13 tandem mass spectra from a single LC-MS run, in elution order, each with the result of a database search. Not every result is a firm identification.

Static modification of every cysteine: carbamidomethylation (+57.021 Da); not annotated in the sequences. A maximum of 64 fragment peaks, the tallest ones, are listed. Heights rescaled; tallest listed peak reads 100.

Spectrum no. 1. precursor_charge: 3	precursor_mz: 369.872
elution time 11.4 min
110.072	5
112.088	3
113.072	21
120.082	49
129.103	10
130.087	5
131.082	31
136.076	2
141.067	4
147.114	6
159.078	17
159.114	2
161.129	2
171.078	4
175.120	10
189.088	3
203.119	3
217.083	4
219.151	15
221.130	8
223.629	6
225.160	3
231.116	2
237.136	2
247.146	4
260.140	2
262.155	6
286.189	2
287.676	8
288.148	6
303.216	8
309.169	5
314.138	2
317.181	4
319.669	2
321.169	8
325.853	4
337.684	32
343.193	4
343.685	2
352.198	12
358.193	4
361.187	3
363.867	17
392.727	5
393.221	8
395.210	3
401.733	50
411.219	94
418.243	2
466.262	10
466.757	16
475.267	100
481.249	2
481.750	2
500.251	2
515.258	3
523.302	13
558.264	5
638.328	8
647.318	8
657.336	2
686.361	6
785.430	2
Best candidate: GTFVERDRK
Match probability: 0.99
Molecular formula: C47H78N16O15; Share of listed intensity explained: 59%; Backbone bonds with an ion: 7 of 8; Protein match: U1 small nuclear ribonucleoprotein A (SNRPA, P09012); Position in protein: 99-107; Order not shown by the fragments: G1-T2
Marked peaks:
475.267 → y7 2+
401.733 → y6 2+
120.082 → immonium F
131.082 → a2
363.867 → p-H2O 3+
159.078 → b2
466.757 → y7-NH3 2+
219.151 → internal FV-CO
352.198 → y5 2+
466.262 → y7-H2O 2+
129.103 → y1-H2O
287.676 → y4 2+
393.221 → y6-NH3 2+
303.216 → y2
147.114 → y1
686.361 → y5-NH3
130.087 → y1-NH3
392.727 → y6-H2O 2+
141.067 → b2-H2O
317.181 → y7 3+
343.193 → y5-H2O 2+
247.146 → internal FV
112.088 → immonium R-NH3
500.251 → internal VERD
418.243 → y3
481.750 → b8 2+ M+1
481.249 → b8 2+
343.685 → y5-NH3 2+
785.430 → y6-NH3
286.189 → y2-NH3

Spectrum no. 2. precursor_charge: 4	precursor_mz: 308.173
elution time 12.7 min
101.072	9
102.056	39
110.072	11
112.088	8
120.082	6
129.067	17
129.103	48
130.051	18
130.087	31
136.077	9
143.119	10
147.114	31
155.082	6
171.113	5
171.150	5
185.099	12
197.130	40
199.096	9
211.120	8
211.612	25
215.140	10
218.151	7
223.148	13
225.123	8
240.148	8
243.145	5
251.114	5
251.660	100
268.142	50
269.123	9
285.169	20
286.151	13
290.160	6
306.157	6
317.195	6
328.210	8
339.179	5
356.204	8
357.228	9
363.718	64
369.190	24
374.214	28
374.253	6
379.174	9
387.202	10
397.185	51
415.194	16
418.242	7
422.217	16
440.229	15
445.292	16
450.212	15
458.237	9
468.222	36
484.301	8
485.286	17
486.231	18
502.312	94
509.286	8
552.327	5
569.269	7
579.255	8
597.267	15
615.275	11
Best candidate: EREAELGARAK
Match probability: 0.99
Molecular formula: C50H88N18O18; Share of listed intensity explained: 70%; Backbone bonds with an ion: 9 of 10; Order not shown by the fragments: E1-R2
Marked peaks:
251.660 → y5 2+
502.312 → y5
363.718 → y7-H2O 2+
397.185 → b3-H2O
268.142 → b2-H2O
129.103 → y1-H2O
102.056 → a1
468.222 → b4-H2O
147.114 → y1
130.087 → y1-NH3
285.169 → internal GAR
486.231 → b4
485.286 → y5-NH3
129.067 → internal GA
415.194 → b3
445.292 → y4
597.267 → b5-H2O
286.151 → b2
223.148 → y4 2+
615.275 → b5
387.202 → a3
143.119 → internal LG-CO
357.228 → y3-NH3
458.237 → a4
101.072 → internal GA-CO
199.096 → b3-H2O 2+
269.123 → b2-NH3
112.088 → immonium R-NH3
356.204 → internal GARA
218.151 → y2
374.253 → y3
243.145 → y5-NH3 2+
171.113 → internal LG

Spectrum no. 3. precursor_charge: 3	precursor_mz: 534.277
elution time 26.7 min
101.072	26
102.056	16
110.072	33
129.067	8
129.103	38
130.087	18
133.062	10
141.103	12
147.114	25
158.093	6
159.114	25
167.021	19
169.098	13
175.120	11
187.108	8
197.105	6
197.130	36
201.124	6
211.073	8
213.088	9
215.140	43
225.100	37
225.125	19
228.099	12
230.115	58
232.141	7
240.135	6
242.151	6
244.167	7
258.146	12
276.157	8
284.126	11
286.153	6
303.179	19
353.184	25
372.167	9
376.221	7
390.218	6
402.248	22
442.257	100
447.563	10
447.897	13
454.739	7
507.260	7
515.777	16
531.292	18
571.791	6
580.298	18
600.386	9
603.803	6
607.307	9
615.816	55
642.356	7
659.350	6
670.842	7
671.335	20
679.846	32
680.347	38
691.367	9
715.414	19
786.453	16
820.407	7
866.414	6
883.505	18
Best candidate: ELQAERQSQEVAGR
Match probability: 0.99
Molecular formula: C64H109N23O25; Share of listed intensity explained: 38%; Backbone bonds with an ion: 10 of 13; Protein match: Cingulin (CGN, Q9P2M7); Position in protein: 643-656; Order not shown by the fragments: E1-L2, R6-S8
Marked peaks:
615.816 → y11 2+
215.140 → a2
680.347 → y12 2+ M+1
679.846 → y12 2+
101.072 → immonium Q
353.184 → b3-H2O
402.248 → y4
671.335 → y12-NH3 2+
303.179 → y3
225.125 → b2-H2O
531.292 → y5
580.298 → y10 2+
515.777 → y9 2+
102.056 → a1
175.120 → y1
607.307 → y11-NH3 2+
670.842 → y12-H2O 2+
507.260 → y9-NH3 2+
232.141 → y2
158.093 → y1-NH3
286.153 → y3-NH3
659.350 → y6

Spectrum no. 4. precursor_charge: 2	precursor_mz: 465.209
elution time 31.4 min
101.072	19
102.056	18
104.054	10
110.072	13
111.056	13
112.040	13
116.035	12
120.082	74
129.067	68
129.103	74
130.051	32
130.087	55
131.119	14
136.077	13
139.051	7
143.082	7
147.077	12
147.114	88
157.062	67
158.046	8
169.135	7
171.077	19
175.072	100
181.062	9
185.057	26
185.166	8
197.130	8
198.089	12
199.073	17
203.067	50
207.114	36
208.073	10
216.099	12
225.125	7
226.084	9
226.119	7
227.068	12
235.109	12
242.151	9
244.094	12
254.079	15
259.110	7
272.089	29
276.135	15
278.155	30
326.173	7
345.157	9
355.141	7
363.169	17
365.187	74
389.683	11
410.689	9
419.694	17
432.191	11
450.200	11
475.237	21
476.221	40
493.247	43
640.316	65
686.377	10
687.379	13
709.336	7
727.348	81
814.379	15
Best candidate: N(deam)SSFQSMK
Match probability: 0.99
Molecular formula: C38H60N10O15S; Share of listed intensity explained: 66%; Backbone bonds with an ion: 7 of 7; Protein match: Sulfotransferase 2A1 (SULT2A1, Q06520); Position in protein: 217-224; Order not shown by the fragments: none
Marked peaks:
175.072 → a2
147.114 → y1
727.348 → y6
129.103 → y1-H2O
365.187 → y3
120.082 → immonium F
640.316 → y5
130.087 → y1-NH3
203.067 → b2
493.247 → y4
476.221 → y4-NH3
207.114 → internal SF-CO
278.155 → y2
272.089 → b3-H2O
185.057 → b2-H2O
475.237 → y4-H2O
101.072 → immonium Q
363.169 → internal SFQ
814.379 → y7
276.135 → internal FQ
235.109 → internal SF
198.089 → internal QS-H2O
216.099 → internal QS
450.200 → internal SSFQ
104.054 → immonium M
345.157 → internal SFQ-H2O
709.336 → y6-H2O

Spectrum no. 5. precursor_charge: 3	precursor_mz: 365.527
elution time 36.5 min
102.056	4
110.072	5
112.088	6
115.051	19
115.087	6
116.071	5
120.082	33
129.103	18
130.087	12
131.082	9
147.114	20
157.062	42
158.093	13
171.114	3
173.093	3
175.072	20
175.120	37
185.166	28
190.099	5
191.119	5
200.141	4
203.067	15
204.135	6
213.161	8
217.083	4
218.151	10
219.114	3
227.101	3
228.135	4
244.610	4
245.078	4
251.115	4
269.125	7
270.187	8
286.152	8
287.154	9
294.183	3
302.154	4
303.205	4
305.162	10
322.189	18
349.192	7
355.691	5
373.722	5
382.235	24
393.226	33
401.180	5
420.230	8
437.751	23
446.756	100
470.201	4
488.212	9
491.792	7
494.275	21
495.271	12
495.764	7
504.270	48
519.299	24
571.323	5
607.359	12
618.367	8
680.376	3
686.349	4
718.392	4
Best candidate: SDERLTAFR
Match probability: 0.99
Molecular formula: C46H75N15O16; Share of listed intensity explained: 58%; Backbone bonds with an ion: 8 of 8; Protein match: NADH dehydrogenase [ubiquinone] 1 beta subcomplex subunit 1 (NDUFB1, O75438); Position in protein: 31-39; Order not shown by the fragments: none
Marked peaks:
446.756 → y7 2+
504.270 → y8 2+
175.120 → y1
120.082 → immonium F
393.226 → y3
382.235 → y6 2+
437.751 → y7-H2O 2+
494.275 → y4
175.072 → a2
322.189 → y2
203.067 → b2
158.093 → y1-NH3
607.359 → y5
305.162 → y2-NH3
488.212 → b4
286.152 → internal ER
112.088 → immonium R-NH3
191.119 → internal AF-CO
373.722 → y6-NH3 2+
401.180 → internal DER
470.201 → b4-H2O
217.083 → internal DE-CO
245.078 → internal DE
102.056 → immonium E
244.610 → b4 2+
173.093 → internal TA
219.114 → internal AF

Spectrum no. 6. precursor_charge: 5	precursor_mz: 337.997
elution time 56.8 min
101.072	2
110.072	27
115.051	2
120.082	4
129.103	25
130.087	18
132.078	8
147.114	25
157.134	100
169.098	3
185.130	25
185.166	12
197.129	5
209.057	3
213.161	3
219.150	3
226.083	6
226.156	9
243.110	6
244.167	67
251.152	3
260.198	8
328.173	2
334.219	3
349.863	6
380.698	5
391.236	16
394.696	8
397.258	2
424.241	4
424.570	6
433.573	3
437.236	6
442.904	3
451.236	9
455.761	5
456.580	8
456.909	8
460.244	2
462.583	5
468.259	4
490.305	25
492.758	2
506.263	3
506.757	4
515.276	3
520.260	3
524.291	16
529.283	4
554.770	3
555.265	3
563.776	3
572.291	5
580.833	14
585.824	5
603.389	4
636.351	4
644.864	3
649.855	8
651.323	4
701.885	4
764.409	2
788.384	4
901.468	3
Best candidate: ALVNQLHERVEHIK
Match probability: 0.99
Molecular formula: C74H124N24O21; Share of listed intensity explained: 55%; Backbone bonds with an ion: 10 of 13; Protein match: Methylcrotonoyl-CoA carboxylase beta chain, mitochondrial (MCCC2, Q9HCC0); Position in protein: 51-64; Order not shown by the fragments: A1-L2, Q5-L6, R9-V10
Marked peaks:
157.134 → a2
110.072 → immonium H
147.114 → y1
185.130 → b2
129.103 → y1-H2O
130.087 → y1-NH3
391.236 → y6 2+
524.291 → y8 2+
580.833 → b10 2+
185.166 → internal LV-CO
260.198 → y2
243.110 → internal NQ
349.863 → y8 3+
455.761 → y7 2+
701.885 → y11 2+
468.259 → y11 3+
636.351 → b11-H2O 2+
251.152 → internal LH
213.161 → internal LV
644.864 → y10 2+
397.258 → y3
101.072 → immonium Q

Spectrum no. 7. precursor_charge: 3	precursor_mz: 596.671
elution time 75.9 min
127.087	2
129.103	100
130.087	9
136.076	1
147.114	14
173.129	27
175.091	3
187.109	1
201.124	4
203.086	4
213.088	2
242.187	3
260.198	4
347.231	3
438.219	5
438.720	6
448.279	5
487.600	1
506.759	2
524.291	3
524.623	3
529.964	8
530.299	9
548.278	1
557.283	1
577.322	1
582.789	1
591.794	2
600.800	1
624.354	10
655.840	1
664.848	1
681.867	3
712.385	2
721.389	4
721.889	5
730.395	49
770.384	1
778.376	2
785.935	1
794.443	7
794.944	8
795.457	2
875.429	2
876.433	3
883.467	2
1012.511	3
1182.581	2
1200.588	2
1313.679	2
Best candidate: SLKPDSVRSQLETSLK
Match probability: 0.99
Molecular formula: C76H134N22O27; Share of listed intensity explained: 83%; Backbone bonds with an ion: 9 of 15; Order not shown by the fragments: S1-L2, S6-L11
Marked peaks:
129.103 → y1-H2O
730.395 → y13 2+
173.129 → a2
147.114 → y1
624.354 → y11 2+
130.087 → y1-NH3
530.299 → y14 3+ M+1
794.944 → y14 2+ M+1
529.964 → y14 3+
794.443 → y14 2+
448.279 → y4
721.889 → y13-NH3 2+
260.198 → y2
721.389 → b13 2+
201.124 → b2
242.187 → y2-H2O
347.231 → y3
681.867 → y12 2+
213.088 → internal PD
712.385 → b13-H2O 2+
187.109 → internal SV
577.322 → y5
785.935 → y14-NH3 2+

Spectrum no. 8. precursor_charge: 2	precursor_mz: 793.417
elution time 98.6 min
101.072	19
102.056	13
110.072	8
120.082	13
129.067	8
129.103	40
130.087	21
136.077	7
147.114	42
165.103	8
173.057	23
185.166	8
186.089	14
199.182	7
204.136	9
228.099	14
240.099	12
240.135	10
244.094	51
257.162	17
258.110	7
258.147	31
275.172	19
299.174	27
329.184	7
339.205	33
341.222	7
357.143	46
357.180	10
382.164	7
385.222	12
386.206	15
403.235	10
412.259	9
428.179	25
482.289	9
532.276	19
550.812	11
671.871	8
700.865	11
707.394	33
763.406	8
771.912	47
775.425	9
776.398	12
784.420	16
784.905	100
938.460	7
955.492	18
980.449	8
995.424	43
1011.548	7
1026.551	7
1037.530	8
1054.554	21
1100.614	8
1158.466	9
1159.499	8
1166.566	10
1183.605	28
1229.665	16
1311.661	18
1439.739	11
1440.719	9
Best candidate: (carb)-EAIELREAVEQQK
Match probability: 0.99
Molecular formula: C66H112N20O25; Share of listed intensity explained: 60%; Backbone bonds with an ion: 9 of 12; Protein match: Ribosome-binding protein 1 (RRBP1, Q9P2E9); Position in protein: 1002-1014; Order not shown by the fragments: L5-A8
Marked peaks:
784.905 → p-NH3 2+
244.094 → b2
147.114 → y1
129.103 → y1-H2O
707.394 → y12 2+
258.147 → y2-NH3
1183.605 → b10
173.057 → b1
1054.554 → b9
130.087 → y1-NH3
275.172 → y2
101.072 → immonium Q
532.276 → y4
1311.661 → b11
955.492 → b8
257.162 → y2-H2O
1229.665 → y10
784.420 → p-H2O 2+
386.206 → y3-NH3
102.056 → immonium E
385.222 → y3-H2O
240.099 → internal EQ-H2O
550.812 → y9 2+
1439.739 → b12
403.235 → y3
1166.566 → b10-NH3
357.180 → b3
1100.614 → y9
671.871 → y11 2+
1037.530 → b9-NH3
329.184 → a3
258.110 → internal EQ
938.460 → b8-NH3

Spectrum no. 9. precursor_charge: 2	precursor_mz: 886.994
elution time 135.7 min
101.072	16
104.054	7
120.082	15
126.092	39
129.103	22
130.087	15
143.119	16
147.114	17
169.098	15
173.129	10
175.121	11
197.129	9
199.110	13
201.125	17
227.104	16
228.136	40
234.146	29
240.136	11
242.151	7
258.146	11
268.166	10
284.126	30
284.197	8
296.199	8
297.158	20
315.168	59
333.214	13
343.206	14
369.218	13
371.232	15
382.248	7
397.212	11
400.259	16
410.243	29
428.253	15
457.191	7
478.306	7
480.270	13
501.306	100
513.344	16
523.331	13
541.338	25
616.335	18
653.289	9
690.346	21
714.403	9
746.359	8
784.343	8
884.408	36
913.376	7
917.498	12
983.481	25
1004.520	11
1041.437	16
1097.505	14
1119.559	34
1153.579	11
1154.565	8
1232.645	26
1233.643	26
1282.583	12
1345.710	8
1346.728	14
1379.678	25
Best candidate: K(ac)GSLLIDSSTIDPAVSK
Match probability: 0.55
Other contenders: (ac)-KGSLLIDSSTIDPAVSK - 0.40
Too few site-determining ions to place the modification firmly.
Protein match: 3-hydroxyisobutyrate dehydrogenase, mitochondrial (HIBADH, P31937); Position in protein: 125-141
Marked peaks (top candidate):
501.306 → y5
315.168 → b3
228.136 → b2
126.092 → immonium K(ac)-NH3
1119.559 → y11
284.126 → internal DPA
410.243 → b4-H2O
234.146 → y2
1233.643 → y12 M+1
1232.645 → y12
541.338 → b5
129.103 → y1-H2O
297.158 → b3-H2O
616.335 → y6
201.125 → internal SL
147.114 → y1
513.344 → a5
143.119 → a1
400.259 → a4
169.098 → internal PA
130.087 → y1-NH3
371.232 → internal GSLL
428.253 → b4
523.331 → b5-H2O
333.214 → y3
917.498 → y9
258.146 → internal GSL
240.136 → internal GSL-H2O
397.212 → internal IDPA
268.166 → internal PAV
173.129 → internal SL-CO
Apparently also in the isolation window: TPEGPGNMEQIQPEGIVGSMEHPAR/3 at m/z 887.76, with y1 175.121, b2 199.110, y4 480.270, b7 653.289, y8 884.408, b9 913.376, y9 983.481, b10 1041.437, y11 1153.579, b12 1282.583, y13 1379.678

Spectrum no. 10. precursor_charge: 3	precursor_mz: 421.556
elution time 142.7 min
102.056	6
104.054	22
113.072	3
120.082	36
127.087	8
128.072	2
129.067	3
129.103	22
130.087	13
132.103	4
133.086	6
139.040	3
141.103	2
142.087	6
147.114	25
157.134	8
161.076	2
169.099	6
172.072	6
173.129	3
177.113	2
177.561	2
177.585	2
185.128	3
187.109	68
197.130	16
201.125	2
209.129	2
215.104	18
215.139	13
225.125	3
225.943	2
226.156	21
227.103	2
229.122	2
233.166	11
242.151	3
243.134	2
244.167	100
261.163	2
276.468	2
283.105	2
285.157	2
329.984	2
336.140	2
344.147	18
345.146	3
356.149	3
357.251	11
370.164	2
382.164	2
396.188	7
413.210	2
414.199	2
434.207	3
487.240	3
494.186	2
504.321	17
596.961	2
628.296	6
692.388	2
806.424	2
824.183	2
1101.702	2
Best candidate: DVEINGMFIPK
Match probability: 0.99
Molecular formula: C57H91N13O17S; Share of listed intensity explained: 78%; Backbone bonds with an ion: 9 of 10; Order not shown by the fragments: D1-V2
Marked peaks:
244.167 → y2
187.109 → a2
120.082 → immonium F
147.114 → y1
129.103 → y1-H2O
104.054 → immonium M
226.156 → y2-H2O
344.147 → b3
215.104 → b2
504.321 → y4
130.087 → y1-NH3
215.139 → internal EI-CO
233.166 → internal FI-CO
357.251 → y3
102.056 → immonium E
628.296 → b6
172.072 → internal NG
225.125 → internal EI-H2O
243.134 → internal EI
414.199 → internal EING
806.424 → y7
201.125 → internal VE-CO
285.157 → internal ING
229.122 → internal VE
336.140 → internal GMF
692.388 → y6
261.163 → internal FI

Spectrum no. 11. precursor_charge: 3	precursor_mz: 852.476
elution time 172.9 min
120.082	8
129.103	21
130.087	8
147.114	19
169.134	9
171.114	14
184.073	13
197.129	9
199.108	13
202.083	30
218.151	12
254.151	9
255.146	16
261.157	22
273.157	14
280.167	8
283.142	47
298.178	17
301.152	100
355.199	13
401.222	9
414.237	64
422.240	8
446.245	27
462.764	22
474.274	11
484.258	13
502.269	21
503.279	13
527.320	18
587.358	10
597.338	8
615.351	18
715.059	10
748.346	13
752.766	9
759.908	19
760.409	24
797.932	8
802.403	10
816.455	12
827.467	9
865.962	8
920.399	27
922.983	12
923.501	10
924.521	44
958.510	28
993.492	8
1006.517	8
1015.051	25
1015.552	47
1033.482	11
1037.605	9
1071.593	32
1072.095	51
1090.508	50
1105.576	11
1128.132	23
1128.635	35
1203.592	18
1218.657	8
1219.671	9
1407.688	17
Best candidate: (carb)-GTVIIIANHGDRIDIPPGAVLENK
Match probability: 0.99
Molecular formula: C112H187N33O35; Share of listed intensity explained: 63%; Backbone bonds with an ion: 12 of 23; Protein match: UTP--glucose-1-phosphate uridylyltransferase (UGP2, Q16851); Position in protein: 474-497; Order not shown by the fragments: G1-T2, H9-D14, P17-E22
Marked peaks:
301.152 → b3
414.237 → b4
1072.095 → y20 2+ M+1
1015.552 → y19 2+ M+1
283.142 → b3-H2O
924.521 → y9
1128.635 → y21 2+ M+1
1071.593 → y20 2+
202.083 → b2
958.510 → y18 2+
1015.051 → y19 2+
760.409 → y14-NH3 2+
1128.132 → y21 2+
462.764 → y9 2+
261.157 → y2
129.103 → y1-H2O
759.908 → b14 2+
147.114 → y1
527.320 → b5
171.114 → internal AV
273.157 → a3
184.073 → b2-H2O
922.983 → y17 2+
816.455 → b15 2+
1037.605 → y10
827.467 → y8
1219.671 → y23-NH3 2+
130.087 → y1-NH3
865.962 → y16 2+
422.240 → internal PPGAV

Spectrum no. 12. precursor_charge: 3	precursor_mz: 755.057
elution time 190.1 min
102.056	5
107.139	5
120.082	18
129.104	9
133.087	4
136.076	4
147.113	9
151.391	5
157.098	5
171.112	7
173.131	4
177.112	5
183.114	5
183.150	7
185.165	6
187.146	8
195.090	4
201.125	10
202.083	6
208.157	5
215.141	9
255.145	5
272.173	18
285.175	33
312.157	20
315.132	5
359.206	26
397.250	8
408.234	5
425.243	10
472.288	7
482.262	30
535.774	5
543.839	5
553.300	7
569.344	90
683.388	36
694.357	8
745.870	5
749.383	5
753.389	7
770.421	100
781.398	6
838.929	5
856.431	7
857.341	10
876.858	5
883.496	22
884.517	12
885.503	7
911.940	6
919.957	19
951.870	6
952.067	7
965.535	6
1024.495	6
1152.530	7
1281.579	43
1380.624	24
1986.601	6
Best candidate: (pyro)-QVTLGAFGHEEEVISNPLSPR
Match probability: 0.99
Molecular formula: C100H155N27O33; Share of listed intensity explained: 73%; Backbone bonds with an ion: 13 of 20; Protein match: Phosphorylase b kinase regulatory subunit beta (PHKB, Q93100); Position in protein: 809-829; Order not shown by the fragments: Q1-T3, F7-E11, P20-R21
Marked peaks:
770.421 → y7
569.344 → y5
1281.579 → b12
683.388 → y6
285.175 → y5 2+
482.262 → b5
359.206 → y3
883.496 → y8
312.157 → b3
919.957 → y17 2+
272.173 → y2
120.082 → immonium F
425.243 → b4
201.125 → internal VT
215.141 → internal TL
187.146 → internal TL-CO
472.288 → y4
553.300 → b6
1152.530 → b11
171.112 → internal LG
753.389 → y7-NH3
965.535 → y9-NH3
202.083 → internal SN
183.114 → a2
255.145 → y2-NH3
749.383 → p-NH3 3+
102.056 → immonium E
173.131 → internal VT-CO
195.090 → internal GH

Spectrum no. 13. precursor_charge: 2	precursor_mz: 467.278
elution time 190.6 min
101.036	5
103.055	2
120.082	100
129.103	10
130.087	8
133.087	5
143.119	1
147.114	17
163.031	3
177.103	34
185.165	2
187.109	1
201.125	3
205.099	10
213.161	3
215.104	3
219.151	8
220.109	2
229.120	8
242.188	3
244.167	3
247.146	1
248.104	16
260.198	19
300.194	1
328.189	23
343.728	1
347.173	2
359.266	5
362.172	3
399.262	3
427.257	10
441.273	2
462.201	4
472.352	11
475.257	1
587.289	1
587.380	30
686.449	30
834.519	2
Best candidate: (carb)-GFVDLVIK
Match probability: 0.99
Molecular formula: C44H72N10O12; Share of listed intensity explained: 84%; Backbone bonds with an ion: 7 of 7; Protein match: NADH-cytochrome b5 reductase 3 (CYB5R3, P00387); Position in protein: 104-111; Order not shown by the fragments: none
Marked peaks:
120.082 → immonium F
587.380 → y5
686.449 → y6
328.189 → internal VDL
260.198 → y2
147.114 → y1
248.104 → b2
472.352 → y4
129.103 → y1-H2O
427.257 → internal VDLV
229.120 → internal DL
219.151 → internal FV-CO
130.087 → y1-NH3
359.266 → y3
101.036 → b1
462.201 → b4
213.161 → internal LV
201.125 → internal DL-CO
242.188 → y2-H2O
362.172 → internal FVD
215.104 → internal VD
441.273 → internal DLVI
347.173 → b3
220.109 → a2
185.165 → internal LV-CO
247.146 → internal FV
343.728 → y6 2+
475.257 → internal FVDL
187.109 → internal VD-CO

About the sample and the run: The origin of the sample is Homo sapiens. Sample conditions: method: Q Exactive, LC-MS/MS. Digested with trypsin. The spectra were recorded with HCD fragmentation.